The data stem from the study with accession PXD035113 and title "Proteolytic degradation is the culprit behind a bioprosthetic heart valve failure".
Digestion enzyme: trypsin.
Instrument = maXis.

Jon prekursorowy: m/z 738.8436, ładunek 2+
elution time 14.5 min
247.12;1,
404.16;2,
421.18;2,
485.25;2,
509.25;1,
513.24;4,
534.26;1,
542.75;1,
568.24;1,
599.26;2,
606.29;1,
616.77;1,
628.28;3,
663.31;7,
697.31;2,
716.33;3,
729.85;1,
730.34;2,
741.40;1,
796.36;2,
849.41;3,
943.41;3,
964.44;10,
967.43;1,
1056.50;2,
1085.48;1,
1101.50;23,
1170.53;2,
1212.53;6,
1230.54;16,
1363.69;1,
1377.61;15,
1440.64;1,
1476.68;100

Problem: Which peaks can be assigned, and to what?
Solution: 421.18 (y3 +NC(cam)K), 663.31 (y5 +EL), 849.41 (y7 +SV), 964.44 (y8 +D), 1101.50 (y9 +H), 1230.54 (y10 +E), 1377.61 (y11 +F), 513.24 (b4), 628.28 (b5 +D), 943.41 (b8 +SVE), 1056.50 (b9 +L), 1170.53 (b10 +N), 404.16 (y3-NH3), 542.75 (y9-NH3++), 1212.53 (y10-H2O), 796.36 (b7-H2O), 729.85 (prec-H2O++), 730.34 (prec-NH3++), 1476.68 (prec)

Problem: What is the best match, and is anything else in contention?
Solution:
1. VFEHDSVELNC(cam)K, probability 0.99

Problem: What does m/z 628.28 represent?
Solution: The peak at m/z 628.28 is the ion b5, which here means the first 5 residues (VFEHD), charge 1+.